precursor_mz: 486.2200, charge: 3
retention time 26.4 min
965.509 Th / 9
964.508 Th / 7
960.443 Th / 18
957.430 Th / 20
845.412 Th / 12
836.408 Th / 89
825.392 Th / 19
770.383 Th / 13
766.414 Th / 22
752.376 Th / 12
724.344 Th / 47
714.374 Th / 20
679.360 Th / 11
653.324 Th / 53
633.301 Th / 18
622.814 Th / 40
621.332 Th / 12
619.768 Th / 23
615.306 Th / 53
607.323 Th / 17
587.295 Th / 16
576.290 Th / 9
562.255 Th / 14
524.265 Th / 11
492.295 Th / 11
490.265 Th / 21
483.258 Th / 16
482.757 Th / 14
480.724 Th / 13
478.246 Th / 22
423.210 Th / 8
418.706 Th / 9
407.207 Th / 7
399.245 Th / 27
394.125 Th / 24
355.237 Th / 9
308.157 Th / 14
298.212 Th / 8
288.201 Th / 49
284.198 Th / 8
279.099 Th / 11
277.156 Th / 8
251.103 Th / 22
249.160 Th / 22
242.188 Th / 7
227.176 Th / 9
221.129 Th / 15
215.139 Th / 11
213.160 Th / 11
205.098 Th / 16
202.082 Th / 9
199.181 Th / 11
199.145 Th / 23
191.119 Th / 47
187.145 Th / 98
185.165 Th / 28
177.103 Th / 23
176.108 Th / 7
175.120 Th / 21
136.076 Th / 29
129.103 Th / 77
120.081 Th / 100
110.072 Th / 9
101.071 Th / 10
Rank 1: AFDYDMVHATMR
P(correct): 0.99
Other candidates: none
Modifications: none
Elemental formula: C63H93N17O19S2
Monoisotopic mass: 1455.6275 Da
Mass error: +7.3 ppm
Explained intensity: 30%
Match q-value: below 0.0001
Taxon: Nitratidesulfovibrio vulgaris
Order not fixed by the main ion series: A1-F2, T10-M11
Ion assignments: 110.072 [Imm-H], 120.081 [Imm-F], 136.076 [Imm-Y], 175.120 [y1], 191.119 [a2], 308.157 [y5^2], 394.125 [internal-DYD], 407.207 [y3], 423.210 [y7^2], 478.246 [y4], 480.724 [y8^2], 562.255 [y9^2], 615.306 [y5], 619.768 [y10^2], 714.374 [y6], 845.412 [y7], 960.443 [y8]

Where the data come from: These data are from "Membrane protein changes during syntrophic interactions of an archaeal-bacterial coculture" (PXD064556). Species listed for the study: Nitratidesulfovibrio vulgaris str. Hildenborough and Methanococcus maripaludis S2. Experimental condition: material: whole cells; medium: CCMA medium, anaerobic, 37 °C; time: stationary phase. The sample was digested using trypsin. Spectra were recorded on Orbitrap Exploris 480 using HCD fragmentation.